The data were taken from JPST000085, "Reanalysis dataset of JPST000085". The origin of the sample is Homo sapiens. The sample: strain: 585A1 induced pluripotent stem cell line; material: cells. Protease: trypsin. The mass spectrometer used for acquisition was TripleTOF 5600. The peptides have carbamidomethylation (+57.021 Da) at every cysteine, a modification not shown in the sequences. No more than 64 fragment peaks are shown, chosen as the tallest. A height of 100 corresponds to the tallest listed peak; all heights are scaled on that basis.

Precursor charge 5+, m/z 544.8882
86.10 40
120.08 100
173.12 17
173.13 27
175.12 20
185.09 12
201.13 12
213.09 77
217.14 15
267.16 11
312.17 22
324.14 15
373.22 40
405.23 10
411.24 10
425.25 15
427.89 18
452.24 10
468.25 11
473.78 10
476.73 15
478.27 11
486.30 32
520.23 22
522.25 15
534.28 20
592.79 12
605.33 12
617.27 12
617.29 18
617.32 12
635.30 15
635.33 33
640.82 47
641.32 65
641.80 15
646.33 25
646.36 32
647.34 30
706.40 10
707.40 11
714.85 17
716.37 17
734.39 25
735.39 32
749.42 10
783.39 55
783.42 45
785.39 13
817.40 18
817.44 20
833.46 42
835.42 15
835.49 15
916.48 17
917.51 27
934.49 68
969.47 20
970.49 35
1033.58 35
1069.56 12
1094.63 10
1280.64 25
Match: TVPAHVETVVLFFPDVWHCLPTR (99%)
Calculated mass: 2719.3945 Da
Matched intensity: 42%
Bonds covered: 12 of 22
Precursor neutral mass: 2719.405 Da
Stretches of unproven order: T1-V6, L11-F13, P14-V16, P21-T22
Ion assignments: {"Imm-F": 120.08, "b9": 934.49, "y10^2 isotope": 641.32, "y6": 783.39, "y10^2": 640.82, "y3": 373.22, "b10": 1033.58, "y4": 486.30, "b7": 734.39, "y10": 1280.64, "y5": 646.33, "y1": 175.12, "y7": 969.47, "b7-H2O": 716.37, "b9-H2O": 916.48, "y7-NH3^2": 476.73, "int PDVWH": 635.30, "b8": 835.42, "b6": 605.33}